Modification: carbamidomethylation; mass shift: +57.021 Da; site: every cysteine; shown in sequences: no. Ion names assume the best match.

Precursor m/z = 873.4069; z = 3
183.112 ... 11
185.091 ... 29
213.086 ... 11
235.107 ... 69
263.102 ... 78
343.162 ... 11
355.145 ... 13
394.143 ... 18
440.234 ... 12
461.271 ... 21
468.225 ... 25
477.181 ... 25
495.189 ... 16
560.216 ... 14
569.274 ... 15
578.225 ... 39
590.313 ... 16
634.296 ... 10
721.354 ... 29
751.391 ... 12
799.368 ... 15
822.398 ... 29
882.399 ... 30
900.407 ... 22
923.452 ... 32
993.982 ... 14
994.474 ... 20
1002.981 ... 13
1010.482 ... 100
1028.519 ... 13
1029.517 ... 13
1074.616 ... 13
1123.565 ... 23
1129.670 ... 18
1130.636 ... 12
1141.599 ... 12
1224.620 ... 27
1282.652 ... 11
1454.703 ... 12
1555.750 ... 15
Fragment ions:
461.27  y4
590.31  y5 +E
721.35  y6 +M
822.40  y7 +T
923.45  y8 +T
1010.48  y9 +S
1123.57  y10 +I
1224.62  y11 +T
1454.70  y13 +TE
1555.75  y14 +T
263.10  b2 +DF
394.14  b3 +M
495.19  b4 +T
1002.98  y18-H2O^2+
477.18  b4-H2O
578.23  b5-H2O
235.11  a2
355.15  PPC internal
468.23  PPCI internal
569.27  PPCIT internal
Peptide: DFMTTPPCITTETISTTMENSLK
Confidence: near certain, 99%
PTMs: only the fixed ones
Bond coverage: 13 of 22
Protein: Band 4.1-like protein 1 (Epb41l1, Q9Z2H5)
Species: Mus musculus
Residues the ladder does not order: D1-F2, T5-I9, T11-E12, N20-K23

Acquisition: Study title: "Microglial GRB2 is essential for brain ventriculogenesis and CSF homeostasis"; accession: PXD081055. Sample: Mus musculus. The study asks how loss of the adaptor protein GRB2 in microglia affects brain development and cerebrospinal fluid homeostasis. Whole brains from control (Grb2 fl/fl) mice and hydrocephalic mice with microglia-specific Grb2 deletion (Cx3cr1-Cre Grb2 fl/fl) were compared by label-free proteomics. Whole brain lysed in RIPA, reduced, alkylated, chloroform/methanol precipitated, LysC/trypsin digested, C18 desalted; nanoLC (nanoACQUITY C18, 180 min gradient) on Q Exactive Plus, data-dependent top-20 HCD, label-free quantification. The protease used was trypsin. Note that the data were acquired on Q Exactive Plus with HCD fragmentation.